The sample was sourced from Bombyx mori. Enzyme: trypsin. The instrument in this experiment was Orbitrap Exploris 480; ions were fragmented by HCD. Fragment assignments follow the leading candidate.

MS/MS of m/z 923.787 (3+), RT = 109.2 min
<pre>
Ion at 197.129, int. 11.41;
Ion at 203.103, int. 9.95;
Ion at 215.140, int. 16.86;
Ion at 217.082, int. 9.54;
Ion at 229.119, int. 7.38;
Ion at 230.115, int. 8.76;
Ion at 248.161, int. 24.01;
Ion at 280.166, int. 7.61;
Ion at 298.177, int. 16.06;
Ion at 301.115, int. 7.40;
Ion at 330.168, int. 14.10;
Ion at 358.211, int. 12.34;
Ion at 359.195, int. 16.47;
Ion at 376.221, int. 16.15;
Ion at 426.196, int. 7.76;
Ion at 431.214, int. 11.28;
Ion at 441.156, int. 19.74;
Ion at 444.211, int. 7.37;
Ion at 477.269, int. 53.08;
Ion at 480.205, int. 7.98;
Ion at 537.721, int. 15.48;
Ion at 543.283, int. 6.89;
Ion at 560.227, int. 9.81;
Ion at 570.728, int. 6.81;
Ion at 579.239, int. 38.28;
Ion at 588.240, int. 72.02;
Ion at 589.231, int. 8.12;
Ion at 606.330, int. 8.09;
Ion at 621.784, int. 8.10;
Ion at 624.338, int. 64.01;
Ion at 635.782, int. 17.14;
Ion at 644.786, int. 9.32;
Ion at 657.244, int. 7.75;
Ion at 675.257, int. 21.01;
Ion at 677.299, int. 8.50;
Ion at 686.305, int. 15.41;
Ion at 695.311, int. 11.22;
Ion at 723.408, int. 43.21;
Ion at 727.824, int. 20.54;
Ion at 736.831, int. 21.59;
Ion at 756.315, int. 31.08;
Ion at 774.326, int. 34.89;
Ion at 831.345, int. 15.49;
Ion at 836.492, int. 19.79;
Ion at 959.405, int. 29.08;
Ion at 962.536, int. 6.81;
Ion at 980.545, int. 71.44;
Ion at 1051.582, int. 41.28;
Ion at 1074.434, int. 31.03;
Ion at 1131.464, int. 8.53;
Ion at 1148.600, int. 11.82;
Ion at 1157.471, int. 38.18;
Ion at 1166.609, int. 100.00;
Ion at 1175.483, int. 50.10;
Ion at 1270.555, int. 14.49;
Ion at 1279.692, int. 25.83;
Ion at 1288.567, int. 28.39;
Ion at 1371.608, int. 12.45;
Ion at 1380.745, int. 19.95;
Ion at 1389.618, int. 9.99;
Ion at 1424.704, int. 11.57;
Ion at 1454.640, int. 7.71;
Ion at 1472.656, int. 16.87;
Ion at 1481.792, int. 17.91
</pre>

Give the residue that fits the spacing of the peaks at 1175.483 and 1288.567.
The spacing of 113.084 matches leucine or isoleucine (L/I), whose residue mass is 113.084.

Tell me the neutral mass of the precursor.
Take the m/z, subtract 1.00728, multiply what remains by 3, and you get 2768.339 Da.

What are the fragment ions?
248.161 y2, 376.221 y3, 477.269 y4, 624.338 y5, 723.408 y6, 836.492 y7, 980.545 y9, 1051.582 y10, 1166.609 y11, 1279.692 y12, 1380.745 y13, 1481.792 y14, 441.156 b4, 675.257 b6, 774.326 b7, 831.345 b8, 959.405 b9, 480.205 b9^2, 1074.434 b10, 537.721 b10^2, 1175.483 b11, 588.240 b11^2, 1288.567 b12, 644.786 b12^2, 1389.618 b13, 695.311 b13^2, 358.211 y3-18, 359.195 y3-17, 606.330 y5-18, 962.536 y9-18, 1148.600 y11-18, 657.244 b6-18, 756.315 b7-18, 1157.471 b11-18, 579.239 b11-18^2, 1270.555 b12-18, 635.782 b12-18^2, 1371.608 b13-18, 686.305 b13-18^2, 1472.656 b14-18, 736.831 b14-18^2, 197.129 internal TL-18, 203.103 internal TT, 215.140 internal TL, 217.082 internal DT, 229.119 internal ID, 230.115 internal TQ, 301.115 internal GQD, 330.168 internal DTL, 431.214 internal DTLT

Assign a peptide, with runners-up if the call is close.
DGMHFSVGQDTLTTIDAGSLVFTQTK - confident

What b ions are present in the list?
b4, b6, b7, b8, b9, b10, b11, b12 and b13.

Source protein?
Hemolin (C4PAW6), residues 65 to 90.

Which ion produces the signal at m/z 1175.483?
The annotation at m/z 1175.483 is b11, which stands for the first 11 residues (DGMHFSVGQDT), charge 1+.

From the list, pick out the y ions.
y2, y3, y4, y5, y6, y7, y9, y10, y11, y12, y13 and y14.